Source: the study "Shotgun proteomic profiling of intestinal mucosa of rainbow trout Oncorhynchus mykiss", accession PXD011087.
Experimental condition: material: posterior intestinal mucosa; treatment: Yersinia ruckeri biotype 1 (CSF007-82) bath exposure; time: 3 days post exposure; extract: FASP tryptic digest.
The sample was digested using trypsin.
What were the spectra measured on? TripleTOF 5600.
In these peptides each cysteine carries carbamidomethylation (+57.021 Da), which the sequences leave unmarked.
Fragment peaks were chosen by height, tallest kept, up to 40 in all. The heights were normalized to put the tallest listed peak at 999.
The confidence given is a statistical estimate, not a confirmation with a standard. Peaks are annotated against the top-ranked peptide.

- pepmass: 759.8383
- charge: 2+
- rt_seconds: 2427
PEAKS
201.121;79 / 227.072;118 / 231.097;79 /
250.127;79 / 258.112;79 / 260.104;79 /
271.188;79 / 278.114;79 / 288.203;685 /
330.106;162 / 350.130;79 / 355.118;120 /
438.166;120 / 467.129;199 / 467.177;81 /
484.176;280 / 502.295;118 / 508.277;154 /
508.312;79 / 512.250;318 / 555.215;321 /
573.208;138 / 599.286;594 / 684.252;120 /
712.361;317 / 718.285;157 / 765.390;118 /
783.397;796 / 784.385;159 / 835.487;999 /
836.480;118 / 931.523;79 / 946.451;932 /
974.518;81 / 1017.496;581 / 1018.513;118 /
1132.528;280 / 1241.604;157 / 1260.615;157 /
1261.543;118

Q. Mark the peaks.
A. 512.250 y4+, 599.286 y5+, 712.361 y6+, 783.397 y7+, 946.451 y8+, 1017.496 y9+, 1132.528 y10+, 573.208 b5+, 765.390 y7-H2O+, 484.176 b4-H2O+, 555.215 b5-H2O+, 231.097 a2+, 201.121 int IS

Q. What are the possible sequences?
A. EEQDAYAISSYSR
Confidence: 0.99

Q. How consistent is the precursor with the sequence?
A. We calculate m/z 759.8390, so the error is -0.9 ppm.

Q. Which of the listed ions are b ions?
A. b5.

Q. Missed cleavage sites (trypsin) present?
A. No missed cleavages.

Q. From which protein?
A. acetyl-CoA C-acetyltransferase (acat1, A0A8C7RZ55), residues 216 to 228; the same sequence is also encoded elsewhere (other genes: 1).